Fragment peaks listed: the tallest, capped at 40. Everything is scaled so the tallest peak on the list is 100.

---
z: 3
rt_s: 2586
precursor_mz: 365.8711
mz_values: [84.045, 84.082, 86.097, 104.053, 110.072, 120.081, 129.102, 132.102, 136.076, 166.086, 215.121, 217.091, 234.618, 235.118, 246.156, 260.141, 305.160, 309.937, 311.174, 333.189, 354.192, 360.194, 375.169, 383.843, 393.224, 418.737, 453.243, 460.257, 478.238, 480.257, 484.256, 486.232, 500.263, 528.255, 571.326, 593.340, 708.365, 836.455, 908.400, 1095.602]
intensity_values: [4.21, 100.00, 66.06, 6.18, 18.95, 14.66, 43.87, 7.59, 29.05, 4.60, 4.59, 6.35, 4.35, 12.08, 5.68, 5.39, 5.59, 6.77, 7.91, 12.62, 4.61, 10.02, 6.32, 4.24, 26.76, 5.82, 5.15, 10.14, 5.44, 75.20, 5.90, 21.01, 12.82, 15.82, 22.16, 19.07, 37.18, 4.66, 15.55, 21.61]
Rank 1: KMKDLSARF (99%)
Mods: none; Formula: C48H82N14O13S; Precursor mass error: +0.7 ppm; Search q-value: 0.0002; Observed mass: 1094.591 Da
Explained peaks: immonium K-NH3 84.08 | immonium L/I 86.10 | immonium M 104.05 | immonium F 120.08 | y1 166.09 | b2 260.14 | y2-NH3 305.16 | parent-NH3+++ 360.19 | internal MKD 375.17 | y3 393.22 | y7++ 418.74 | y4 480.26 | y8++ 484.26 | b4-NH3 486.23 | y5 593.34 | y6 708.37 | y7 836.46 | parent 1095.60

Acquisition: Origin (species): Homo sapiens. Sample conditions: extract: MHC class I immunoprecipitated peptides. A protease was not used on the sample before the peptides were measured. Instrument used: orbitrap.